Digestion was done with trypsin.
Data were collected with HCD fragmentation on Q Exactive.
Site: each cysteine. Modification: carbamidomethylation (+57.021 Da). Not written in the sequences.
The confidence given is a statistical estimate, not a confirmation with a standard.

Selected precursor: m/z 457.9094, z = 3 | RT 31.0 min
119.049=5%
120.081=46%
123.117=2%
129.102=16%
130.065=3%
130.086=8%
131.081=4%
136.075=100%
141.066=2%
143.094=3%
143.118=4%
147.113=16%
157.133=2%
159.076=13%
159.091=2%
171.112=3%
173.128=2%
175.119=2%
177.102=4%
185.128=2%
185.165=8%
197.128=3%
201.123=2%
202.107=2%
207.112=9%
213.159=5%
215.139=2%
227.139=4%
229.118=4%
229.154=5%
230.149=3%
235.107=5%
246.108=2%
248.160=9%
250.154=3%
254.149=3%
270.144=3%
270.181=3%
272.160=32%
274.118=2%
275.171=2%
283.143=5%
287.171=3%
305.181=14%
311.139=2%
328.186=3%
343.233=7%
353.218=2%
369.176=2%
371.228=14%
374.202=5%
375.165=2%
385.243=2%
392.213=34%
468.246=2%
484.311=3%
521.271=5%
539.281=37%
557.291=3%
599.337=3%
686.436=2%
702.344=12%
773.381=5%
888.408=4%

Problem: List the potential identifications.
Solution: TGLVIDAYFSGTK 99%

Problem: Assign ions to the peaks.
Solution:
- 120.081: immonium F
- 129.102: y1-H2O
- 130.086: y1-NH3
- 131.081: a2
- 136.075: immonium Y
- 141.066: b2-H2O
- 143.118: internal GL-CO
- 147.113: y1
- 159.076: b2
- 171.112: internal GL
- 185.165: internal LV-CO
- 201.123: internal ID-CO
- 207.112: internal AY-CO
- 213.159: internal LV
- 229.118: internal ID
- 230.149: y2-H2O
- 235.107: internal AY
- 246.108: internal SGT
- 248.160: y2
- 254.149: b3-H2O
- 270.144: y5 2+
- 270.181: internal GLV
- 272.160: b3
- 283.143: internal YF-CO
- 287.171: y3-H2O
- 305.181: y3
- 311.139: internal YF
- 328.186: internal VID
- 343.233: a4
- 353.218: b4-H2O
- 371.228: b4
- 374.202: y4-H2O
- 392.213: y4
- 484.311: b5
- 521.271: y5-H2O
- 539.281: y5
- 599.337: b6
- 702.344: y6
- 773.381: y7
- 888.408: y8